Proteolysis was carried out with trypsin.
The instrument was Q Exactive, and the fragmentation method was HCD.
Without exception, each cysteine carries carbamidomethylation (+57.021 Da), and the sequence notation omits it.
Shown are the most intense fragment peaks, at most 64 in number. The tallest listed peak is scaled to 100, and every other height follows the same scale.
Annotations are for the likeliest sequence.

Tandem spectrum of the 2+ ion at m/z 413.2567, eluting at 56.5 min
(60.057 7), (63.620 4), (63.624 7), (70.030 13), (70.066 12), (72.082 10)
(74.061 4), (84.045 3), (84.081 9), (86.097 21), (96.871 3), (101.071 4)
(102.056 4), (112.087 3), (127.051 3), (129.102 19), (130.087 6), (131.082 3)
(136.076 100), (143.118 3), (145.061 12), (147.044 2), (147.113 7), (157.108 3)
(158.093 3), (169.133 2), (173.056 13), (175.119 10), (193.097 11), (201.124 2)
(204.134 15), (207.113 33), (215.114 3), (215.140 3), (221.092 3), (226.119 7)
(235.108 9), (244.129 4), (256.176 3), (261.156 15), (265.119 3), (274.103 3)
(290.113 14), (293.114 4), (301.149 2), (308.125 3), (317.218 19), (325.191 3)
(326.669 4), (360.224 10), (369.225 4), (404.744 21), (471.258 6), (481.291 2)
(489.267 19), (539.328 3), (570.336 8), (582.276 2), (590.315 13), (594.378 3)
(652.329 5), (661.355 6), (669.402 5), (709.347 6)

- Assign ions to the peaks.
  70.07 = immonium P, 72.08 = immonium V, 86.10 = immonium L/I, 112.09 = immonium R-17, 157.11 = y1-18, 158.09 = y1-17, 175.12 = y1, 215.11 = y2-17, 256.18 = b2, 404.74 = parent-17^2, 570.34 = y6, 594.38 = b6, 669.40 = y7

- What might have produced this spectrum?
  RVLAPGGR - good

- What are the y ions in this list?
  y1, y6 and y7.

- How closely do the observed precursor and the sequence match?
  The theoretical m/z is 413.2563, which gives an error of +0.9 ppm.

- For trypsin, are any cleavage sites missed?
  1, namely after R1.